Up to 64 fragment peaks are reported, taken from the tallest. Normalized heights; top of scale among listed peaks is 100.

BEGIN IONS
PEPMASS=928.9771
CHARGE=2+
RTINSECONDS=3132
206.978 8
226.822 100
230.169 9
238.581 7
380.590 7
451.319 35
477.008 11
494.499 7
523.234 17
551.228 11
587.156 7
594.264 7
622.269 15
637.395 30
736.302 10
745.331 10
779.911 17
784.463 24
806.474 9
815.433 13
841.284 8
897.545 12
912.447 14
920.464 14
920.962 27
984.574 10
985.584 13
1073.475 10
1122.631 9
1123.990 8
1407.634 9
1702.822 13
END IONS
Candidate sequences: {"NNAGGHANHSLFWK[+304.2071]": "near certain"}
Mods: a TMTpro tag on K14
Elemental formula: C77[13C]7H122N24[15N]2O22
Monoisotopic mass: 1855.9403 Da
Precursor neutral mass: 1855.940 Da
Order not fixed by the main ion series: N1-H6
Fragment annotation:
ion	m/z
y1	451.319
y2	637.395
y3	784.463
y4	897.545
y5	984.574
b6	551.228
b7	622.269
b8	736.302
b11	1073.475
a6	523.234
p-NH3²⁺	920.464
p-NH3²⁺ iso1	920.962

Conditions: Protein digestion was performed with trypsin. These spectra were measured on Orbitrap Fusion Lumos.